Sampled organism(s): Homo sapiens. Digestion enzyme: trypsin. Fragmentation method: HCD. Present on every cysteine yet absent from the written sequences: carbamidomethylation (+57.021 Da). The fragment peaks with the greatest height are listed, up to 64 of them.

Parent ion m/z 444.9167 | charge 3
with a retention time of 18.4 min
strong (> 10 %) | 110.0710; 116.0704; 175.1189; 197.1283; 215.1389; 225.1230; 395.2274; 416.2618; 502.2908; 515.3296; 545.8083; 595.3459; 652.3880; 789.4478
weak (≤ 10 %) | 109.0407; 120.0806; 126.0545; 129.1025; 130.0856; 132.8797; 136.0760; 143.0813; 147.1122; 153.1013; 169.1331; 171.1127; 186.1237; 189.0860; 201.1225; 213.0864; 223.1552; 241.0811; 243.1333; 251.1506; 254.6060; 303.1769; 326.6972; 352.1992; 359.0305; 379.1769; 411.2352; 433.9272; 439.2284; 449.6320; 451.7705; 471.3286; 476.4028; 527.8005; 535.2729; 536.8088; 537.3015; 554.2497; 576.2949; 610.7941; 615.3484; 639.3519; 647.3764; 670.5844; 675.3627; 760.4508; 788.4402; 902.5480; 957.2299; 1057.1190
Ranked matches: {"[+42.0106]-TVSTLHHVLQR": "very high"}
Modifications: acetylation on the N-terminus
Matched intensity: 65%
Protein match: Pyridoxal kinase (PDXK, O00764)
Residues whose order the peaks leave open: none
Peaks accounted for: 545.8083: y9++; 652.3880: y5; 395.2274: y6++; 110.0710: H immonium; 215.1389: a2; 116.0704: a1; 789.4478: y6; 515.3296: y4; 225.1230: b2-H2O; 175.1189: y1; 502.2908: y8++; 416.2618: y3; 595.3459: y10++; 439.2284: internal STLH; 451.7705: y7++; 223.1552: internal LH-CO; 326.6972: y5++; 189.0860: internal ST; 536.8088: y9-H2O++; 251.1506: internal LH; 303.1769: y2; 352.1992: internal TLH; 243.1333: b2; 537.3015: y9-NH3++